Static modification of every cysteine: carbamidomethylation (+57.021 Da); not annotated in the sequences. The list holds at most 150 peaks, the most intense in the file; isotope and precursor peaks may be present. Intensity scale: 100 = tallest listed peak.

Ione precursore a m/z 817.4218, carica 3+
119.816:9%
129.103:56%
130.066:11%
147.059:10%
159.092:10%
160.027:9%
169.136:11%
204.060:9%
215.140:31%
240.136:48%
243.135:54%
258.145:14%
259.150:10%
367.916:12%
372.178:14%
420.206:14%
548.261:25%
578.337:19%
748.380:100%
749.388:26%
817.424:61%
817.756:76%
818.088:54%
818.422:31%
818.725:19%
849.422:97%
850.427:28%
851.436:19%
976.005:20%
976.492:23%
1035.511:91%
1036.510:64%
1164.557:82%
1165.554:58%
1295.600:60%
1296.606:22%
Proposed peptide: LEEKLTAEKLMEWTSLQNMR (0.99)
Modifications: none
Molecular formula: C106H176N28O34S2
Neutral mass: 2449.244 Da
Order taken from the database: L1-E2, L5-L10, S15-L16, N18-R20
Marked peaks:
* 159.092 = W immonium
* 215.140 = a_2
* 240.136 = EK-H2O internal
* 243.135 = b_2
* 258.145 = EK internal
* 372.178 = b_3
* 420.206 = y_3
* 548.261 = y_4
* 578.337 = b_10++
* 748.380 = y_6
* 749.388 = y_6 isotope
* 817.424 = parent+++
* 817.756 = parent+++ isotope
* 818.088 = parent+++ 2nd isotope
* 818.422 = parent+++ 3rd isotope
* 849.422 = y_7
* 850.427 = y_7 isotope
* 851.436 = y_7 2nd isotope
* 976.005 = y_16++
* 1035.511 = y_8
* 1036.510 = y_8 isotope
* 1164.557 = y_9
* 1165.554 = y_9 isotope
* 1295.600 = y_10
* 1296.606 = y_10 isotope

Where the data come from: Sample organism: Homo sapiens. Digestion enzyme: trypsin. Method used for fragmentation: HCD.